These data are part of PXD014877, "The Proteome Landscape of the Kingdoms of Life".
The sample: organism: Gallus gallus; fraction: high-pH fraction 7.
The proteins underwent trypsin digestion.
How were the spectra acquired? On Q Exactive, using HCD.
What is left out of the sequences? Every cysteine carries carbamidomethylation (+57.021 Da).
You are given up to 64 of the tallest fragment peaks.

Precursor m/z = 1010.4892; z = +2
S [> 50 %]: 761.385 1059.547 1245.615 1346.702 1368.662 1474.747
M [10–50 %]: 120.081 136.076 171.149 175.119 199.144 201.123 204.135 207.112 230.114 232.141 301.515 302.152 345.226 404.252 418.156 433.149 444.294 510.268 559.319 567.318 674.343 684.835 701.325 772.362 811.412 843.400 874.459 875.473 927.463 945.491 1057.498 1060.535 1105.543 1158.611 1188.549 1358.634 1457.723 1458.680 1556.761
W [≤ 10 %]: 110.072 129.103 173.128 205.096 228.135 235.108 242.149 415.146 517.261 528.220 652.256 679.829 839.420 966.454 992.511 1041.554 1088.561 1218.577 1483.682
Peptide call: ACGGSIQTSVNALSDDVLGR - secure
Molecular formula: C81H138N26O32S
Calculated mass: 2018.9691 Da
Intensity explained: 37%
Bonds covered: 14 of 19
Source protein: T-complex protein 1 subunit eta (CCT7, Q5ZJK8)
Protein's organism: Gallus gallus
Precursor neutral mass: 2018.964 Da
Termini: one end was not made by the enzyme
Peak labels: y1 (175.119); y2 (232.141); y3 (345.226); b5-H2O (415.146); b5 (433.149); y4 (444.294); b6-H2O (528.220); y5 (559.319); y6 (674.343); y7 (761.385); y8 (874.459); y9 (945.491); y19-NH3 2+ (966.454); y10 (1059.547); y11 (1158.611); y13 (1346.702); y14-NH3 (1457.723); y14 (1474.747)